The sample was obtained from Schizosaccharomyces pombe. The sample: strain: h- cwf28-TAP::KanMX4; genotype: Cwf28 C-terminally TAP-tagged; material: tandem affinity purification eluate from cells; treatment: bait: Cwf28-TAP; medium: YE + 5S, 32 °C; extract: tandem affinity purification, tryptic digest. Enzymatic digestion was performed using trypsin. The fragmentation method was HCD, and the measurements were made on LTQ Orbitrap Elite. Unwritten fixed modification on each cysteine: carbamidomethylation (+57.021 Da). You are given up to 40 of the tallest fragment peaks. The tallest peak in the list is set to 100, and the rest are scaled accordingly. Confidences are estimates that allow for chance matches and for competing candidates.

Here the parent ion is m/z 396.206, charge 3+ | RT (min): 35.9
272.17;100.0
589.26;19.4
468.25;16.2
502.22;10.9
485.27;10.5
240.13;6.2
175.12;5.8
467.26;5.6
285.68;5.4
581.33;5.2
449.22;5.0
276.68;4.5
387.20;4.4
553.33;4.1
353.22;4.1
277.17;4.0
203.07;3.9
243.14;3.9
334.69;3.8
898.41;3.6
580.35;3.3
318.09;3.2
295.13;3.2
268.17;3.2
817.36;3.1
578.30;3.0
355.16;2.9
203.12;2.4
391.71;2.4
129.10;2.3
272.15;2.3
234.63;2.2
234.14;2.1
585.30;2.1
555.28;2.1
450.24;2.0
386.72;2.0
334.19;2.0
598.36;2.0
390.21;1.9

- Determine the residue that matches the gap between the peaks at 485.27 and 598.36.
  The spacing of 113.09 matches leucine or isoleucine (L/I), whose residue mass is 113.08.

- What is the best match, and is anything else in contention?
  QKIDISDDPR (99%)

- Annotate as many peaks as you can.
  175.12	y1
203.07	internal SD
234.14	b4-H2O^2
234.63	b4-NH3^2
240.13	b2-NH3
243.14	b4^2
272.17	y2
295.13	y5^2
318.09	internal SDD
334.19	b6-H2O^2
334.69	b6-NH3^2
353.22	b3-NH3
387.20	y3
390.21	parent-H2O^3
391.71	b7-H2O^2
449.22	b8-H2O^2
467.26	b4-H2O
468.25	b4-NH3
485.27	b4
502.22	y4
580.35	b5-H2O
581.33	b5-NH3
589.26	y5
598.36	b5
817.36	y7
898.41	b8-NH3

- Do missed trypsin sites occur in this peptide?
  n = 1; after K2.